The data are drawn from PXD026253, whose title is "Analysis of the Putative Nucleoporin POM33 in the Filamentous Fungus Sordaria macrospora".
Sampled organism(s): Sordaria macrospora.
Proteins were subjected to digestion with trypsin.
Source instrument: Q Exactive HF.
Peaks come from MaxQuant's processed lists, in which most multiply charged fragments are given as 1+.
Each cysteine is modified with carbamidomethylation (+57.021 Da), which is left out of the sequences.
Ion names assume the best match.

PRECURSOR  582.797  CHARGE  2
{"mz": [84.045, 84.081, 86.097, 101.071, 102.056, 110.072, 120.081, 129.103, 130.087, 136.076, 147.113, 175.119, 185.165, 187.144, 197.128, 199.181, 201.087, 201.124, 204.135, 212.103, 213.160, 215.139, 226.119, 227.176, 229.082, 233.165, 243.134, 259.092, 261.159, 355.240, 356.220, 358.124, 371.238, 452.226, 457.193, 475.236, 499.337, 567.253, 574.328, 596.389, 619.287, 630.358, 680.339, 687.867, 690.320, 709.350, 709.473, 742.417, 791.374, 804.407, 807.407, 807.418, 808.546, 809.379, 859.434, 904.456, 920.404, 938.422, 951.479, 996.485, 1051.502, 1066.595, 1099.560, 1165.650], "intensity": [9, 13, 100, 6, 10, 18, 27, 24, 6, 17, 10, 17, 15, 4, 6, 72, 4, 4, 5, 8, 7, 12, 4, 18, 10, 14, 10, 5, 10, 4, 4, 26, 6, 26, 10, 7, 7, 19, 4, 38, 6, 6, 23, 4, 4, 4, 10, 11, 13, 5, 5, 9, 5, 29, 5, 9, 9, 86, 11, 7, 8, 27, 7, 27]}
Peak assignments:
175.119  y1
452.226  y3
567.253  y4
680.339  y5
809.379  y6
938.422  y7
1051.502  y8
227.176  b2
356.220  b3
791.374  y6-H2O
199.181  a2
215.139  int. IE-CO
243.134  int. IE
259.092  int. EE
84.045  imm(E-H2O)
86.097  imm(L/I)
102.056  imm(E)
136.076  imm(Y)
Proposed sequence: LIEEIDYNR
Match probability: 99%
Other candidates: n/a
Theoretical neutral mass: 1163.5823 Da | Bonds covered: 7 of 8 | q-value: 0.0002 | Source protein: Eukaryotic translation initiation factor 3 subunit D (SMACR_00329, A0A8S9A703) | Residues: 199-207 | Taxon: Sordaria macrospora | Order not shown by the fragments: Y7-N8